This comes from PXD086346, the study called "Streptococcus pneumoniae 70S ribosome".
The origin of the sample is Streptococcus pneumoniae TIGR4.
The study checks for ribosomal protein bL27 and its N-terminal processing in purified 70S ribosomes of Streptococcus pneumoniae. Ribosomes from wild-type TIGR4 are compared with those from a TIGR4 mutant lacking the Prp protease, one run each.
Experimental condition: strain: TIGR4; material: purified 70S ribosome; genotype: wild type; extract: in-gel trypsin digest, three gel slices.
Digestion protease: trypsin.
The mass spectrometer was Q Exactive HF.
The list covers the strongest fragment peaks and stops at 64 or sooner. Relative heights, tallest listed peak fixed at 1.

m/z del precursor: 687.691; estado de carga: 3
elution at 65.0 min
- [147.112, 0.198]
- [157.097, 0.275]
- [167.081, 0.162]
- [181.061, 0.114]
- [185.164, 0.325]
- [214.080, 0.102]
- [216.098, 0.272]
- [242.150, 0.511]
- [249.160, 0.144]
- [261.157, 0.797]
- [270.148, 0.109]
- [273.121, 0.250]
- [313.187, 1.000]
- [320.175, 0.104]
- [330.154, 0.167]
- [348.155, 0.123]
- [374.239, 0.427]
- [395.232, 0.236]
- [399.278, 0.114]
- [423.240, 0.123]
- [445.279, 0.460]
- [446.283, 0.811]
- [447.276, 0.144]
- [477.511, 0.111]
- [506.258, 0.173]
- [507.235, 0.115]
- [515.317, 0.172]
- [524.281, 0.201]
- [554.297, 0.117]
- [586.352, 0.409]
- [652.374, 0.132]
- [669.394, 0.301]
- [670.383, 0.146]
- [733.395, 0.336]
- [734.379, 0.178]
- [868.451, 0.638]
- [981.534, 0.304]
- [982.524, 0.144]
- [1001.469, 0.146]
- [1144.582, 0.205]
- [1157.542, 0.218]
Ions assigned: 147.112 y1 | 395.232 y3 | 524.281 y4 | 868.451 y8 | 981.534 y9 | 1144.582 y10 | 515.317 b5 | 586.352 b6 | 733.395 b7 | 506.258 y4-H2O | 507.235 y4-NH3 | 249.160 b5-H2O^2 | 669.394 b7-CH4SO | 348.155 internal PSY
Best hit: KVTSVAM[Oxidation]PSYIGSSLEFTK
Confidence: 99%
Explained intensity: 32% | Bonds covered: 9 of 18 | From protein: Serine/threonine-protein kinase StkP (stkP, Q97PA9) | Position in protein: 578-596 | Protein's organism: Streptococcus pneumoniae | Order not shown by the fragments: K1-V5, P8-S9, G12-L15, F17-T18